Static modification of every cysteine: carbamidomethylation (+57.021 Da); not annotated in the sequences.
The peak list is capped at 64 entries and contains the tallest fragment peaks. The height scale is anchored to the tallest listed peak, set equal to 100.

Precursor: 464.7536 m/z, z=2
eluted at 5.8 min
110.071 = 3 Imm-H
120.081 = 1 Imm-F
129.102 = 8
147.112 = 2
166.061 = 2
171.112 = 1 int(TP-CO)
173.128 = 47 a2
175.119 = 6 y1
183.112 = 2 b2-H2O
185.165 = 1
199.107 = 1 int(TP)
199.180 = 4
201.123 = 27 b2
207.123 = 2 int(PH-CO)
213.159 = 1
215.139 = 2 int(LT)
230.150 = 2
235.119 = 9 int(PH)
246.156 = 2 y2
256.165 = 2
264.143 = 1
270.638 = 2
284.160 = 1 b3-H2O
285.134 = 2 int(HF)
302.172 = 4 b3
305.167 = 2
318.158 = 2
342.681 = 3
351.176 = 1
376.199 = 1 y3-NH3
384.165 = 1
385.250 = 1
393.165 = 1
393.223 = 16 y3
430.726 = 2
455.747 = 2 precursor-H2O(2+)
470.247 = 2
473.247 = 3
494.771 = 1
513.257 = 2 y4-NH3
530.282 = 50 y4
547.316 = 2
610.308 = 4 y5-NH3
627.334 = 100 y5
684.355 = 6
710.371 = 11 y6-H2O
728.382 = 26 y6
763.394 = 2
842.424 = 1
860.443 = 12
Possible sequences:
1. SLTPHFAR (confidence 99%)
Mods: none
Molecular formula: C42H65N13O11
Theoretical neutral mass: 927.4926 Da
Precursor mass error: -0.0 ppm
Matched intensity: 83%
Cleavages seen: 6 of 7
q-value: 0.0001
Neutral mass: 927.493 Da

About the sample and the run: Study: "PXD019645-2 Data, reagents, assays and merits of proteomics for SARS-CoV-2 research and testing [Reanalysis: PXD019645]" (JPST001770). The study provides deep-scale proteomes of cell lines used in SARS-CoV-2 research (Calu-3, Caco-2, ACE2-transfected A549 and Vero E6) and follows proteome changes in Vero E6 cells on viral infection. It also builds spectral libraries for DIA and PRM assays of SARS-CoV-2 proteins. Enzyme used for proteolysis: trypsin. Instrument used: Orbitrap Fusion Lumos.